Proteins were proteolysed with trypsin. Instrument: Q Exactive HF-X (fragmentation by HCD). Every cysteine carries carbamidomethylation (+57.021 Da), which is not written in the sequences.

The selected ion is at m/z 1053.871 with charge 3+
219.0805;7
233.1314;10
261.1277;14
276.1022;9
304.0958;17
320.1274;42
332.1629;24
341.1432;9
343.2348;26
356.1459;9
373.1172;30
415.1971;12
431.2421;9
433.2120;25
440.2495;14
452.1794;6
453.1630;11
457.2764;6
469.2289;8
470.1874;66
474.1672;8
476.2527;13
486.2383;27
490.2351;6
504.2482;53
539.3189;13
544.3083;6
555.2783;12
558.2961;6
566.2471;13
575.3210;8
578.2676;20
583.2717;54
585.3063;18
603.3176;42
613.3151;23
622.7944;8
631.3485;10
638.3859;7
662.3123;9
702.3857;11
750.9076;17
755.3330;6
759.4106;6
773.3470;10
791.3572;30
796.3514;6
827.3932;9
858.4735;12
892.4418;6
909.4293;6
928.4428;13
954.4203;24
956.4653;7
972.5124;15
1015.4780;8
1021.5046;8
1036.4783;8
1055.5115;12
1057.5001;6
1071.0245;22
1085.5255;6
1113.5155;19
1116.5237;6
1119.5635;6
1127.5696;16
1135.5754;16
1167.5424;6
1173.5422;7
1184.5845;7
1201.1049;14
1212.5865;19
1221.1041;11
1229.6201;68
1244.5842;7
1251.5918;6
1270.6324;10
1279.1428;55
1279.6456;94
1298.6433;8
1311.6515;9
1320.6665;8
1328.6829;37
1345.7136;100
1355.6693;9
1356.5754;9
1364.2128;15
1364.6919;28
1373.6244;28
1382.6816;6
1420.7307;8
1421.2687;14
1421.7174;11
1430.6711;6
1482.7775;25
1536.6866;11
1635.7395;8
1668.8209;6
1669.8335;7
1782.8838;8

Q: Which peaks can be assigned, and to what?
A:
1345.7136 y13
1279.6456 y23^2 iso1
1229.6201 y22^2
1279.1428 y23^2
504.2482 b5
320.1274 b3
603.3176 b6
1328.6829 y24^2
486.2383 b5-H2O
343.2348 y3
1482.7775 y14
433.2120 b4
332.1629 internal-AM(+15.99)L
1071.0245 y19^2
585.3063 b6-H2O
1127.5696 y20^2
1135.5754 y11
1364.2128 y25^2
972.5124 y10
440.2495 y4-NH3
261.1277 internal-M(+15.99)L
1201.1049 y21^2
539.3189 b6-CH4SO
476.2527 a5
415.1971 b4-H2O
858.4735 y9
702.3857 b7
1221.1041 y22-NH3^2
631.3485 y6
233.1314 internal-M(+15.99)L-CO
1270.6324 y23-NH3^2
1355.6693 y25-NH3^2
1420.7307 y26^2
1782.8838 y16
575.3210 a6
638.3859 b7-CH4SO
219.0805 internal-AM(+15.99)
956.4653 b17^2
759.4106 b8
457.2764 y4
544.3083 y5

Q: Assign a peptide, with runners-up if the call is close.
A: TAM(+15.99)LAVVGFLTQENWHPLYNGGLSSNPVK [confident]

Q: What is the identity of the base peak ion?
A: m/z: 1345.7136 | Ion: y13 | Description: the last 13 residues (PLYNGGLSSNPVK), charge 1+

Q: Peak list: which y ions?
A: y3, y4, y5, y6, y9, y10, y11, y13, y14, y16, y19, y20, y21, y22, y23, y24, y25 and y26.

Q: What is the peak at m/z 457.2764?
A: Peak at m/z 457.2764, assigned y4: the last 4 residues (NPVK), charge 1+.

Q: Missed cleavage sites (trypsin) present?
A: Count: 0.